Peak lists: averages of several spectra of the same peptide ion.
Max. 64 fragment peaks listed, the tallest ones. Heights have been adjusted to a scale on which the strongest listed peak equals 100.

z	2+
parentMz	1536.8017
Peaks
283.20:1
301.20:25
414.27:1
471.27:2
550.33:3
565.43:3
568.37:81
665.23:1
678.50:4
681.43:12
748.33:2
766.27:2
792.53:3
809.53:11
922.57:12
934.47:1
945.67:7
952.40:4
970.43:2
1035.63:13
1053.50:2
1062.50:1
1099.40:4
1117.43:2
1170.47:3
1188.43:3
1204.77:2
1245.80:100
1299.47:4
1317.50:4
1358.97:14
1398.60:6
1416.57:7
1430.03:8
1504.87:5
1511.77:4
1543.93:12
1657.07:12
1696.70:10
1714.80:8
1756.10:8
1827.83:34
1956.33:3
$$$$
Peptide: ESFGEDTGFM[+15.9949]AEVLNAIPILLQIPGLPGK - 0.99
Elemental formula: C140H222N32O43S
Backbone bonds with an ion: 19 of 28
Identified fragments: y3 = 301.20, y4 = 414.27, y5 = 471.27, y6 = 568.37, y7 = 681.43, y8 = 809.53, y9 = 922.57, y10 = 1035.63, y12 = 1245.80, y13 = 1358.97, y14 = 1430.03, y15 = 1543.93, y16 = 1657.07, y17 = 1756.10, y19 = 1956.33, y23++ = 1204.77, b6 = 665.23, b7 = 766.27, b9 = 970.43, b10 = 1117.43, b11 = 1188.43, b12 = 1317.50, b13 = 1416.57, b16 = 1714.80, b17 = 1827.83, y3-H2O = 283.20, y8-NH3 = 792.53, b7-H2O = 748.33, b9-H2O = 952.40, b10-H2O = 1099.40, b11-H2O = 1170.47, b12-H2O = 1299.47, b13-H2O = 1398.60, b14-H2O = 1511.77, b16-H2O = 1696.70

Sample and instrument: Origin (species): Rattus norvegicus. Fragmentation used: CID. Expect fragment mass errors of up to 0.5 m/z.